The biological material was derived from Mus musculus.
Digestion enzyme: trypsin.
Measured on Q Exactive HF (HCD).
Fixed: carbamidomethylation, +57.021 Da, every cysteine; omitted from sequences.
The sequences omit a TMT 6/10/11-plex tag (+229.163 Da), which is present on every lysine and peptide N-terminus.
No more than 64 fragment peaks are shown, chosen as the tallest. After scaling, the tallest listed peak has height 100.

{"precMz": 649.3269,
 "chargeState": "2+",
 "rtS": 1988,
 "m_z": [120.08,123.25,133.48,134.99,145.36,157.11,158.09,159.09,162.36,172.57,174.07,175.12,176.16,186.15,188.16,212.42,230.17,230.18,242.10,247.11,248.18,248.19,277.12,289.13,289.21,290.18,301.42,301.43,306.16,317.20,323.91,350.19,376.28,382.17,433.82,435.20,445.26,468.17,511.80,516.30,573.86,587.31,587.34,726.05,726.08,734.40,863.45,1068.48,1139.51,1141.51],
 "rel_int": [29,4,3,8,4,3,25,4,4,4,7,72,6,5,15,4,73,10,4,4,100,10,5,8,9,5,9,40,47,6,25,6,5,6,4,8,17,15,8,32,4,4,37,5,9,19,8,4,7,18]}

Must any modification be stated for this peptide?
No modifications to list.

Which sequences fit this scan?
SQAAFEEMR - near certain

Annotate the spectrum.
y1 = 175.12, y2 = 306.16, y3 = 435.20, b1 = 317.20, b2 = 445.26, b3 = 516.30, b4 = 587.34, b5 = 734.40, b6 = 863.45, y1-18 = 157.11, y1-17 = 158.09, y2-17 = 289.13, a1 = 289.21, internal FE = 277.12, imm. F = 120.08, whole tag = 230.17

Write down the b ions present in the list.
b1, b2, b3, b4, b5 and b6.

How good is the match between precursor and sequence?
The expected m/z is 649.3240, making the error +4.4 ppm.

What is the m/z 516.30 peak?
That peak, m/z 516.30, is b3: the first 3 residues (SQA), charge 1+.

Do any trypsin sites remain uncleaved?
Zero missed sites.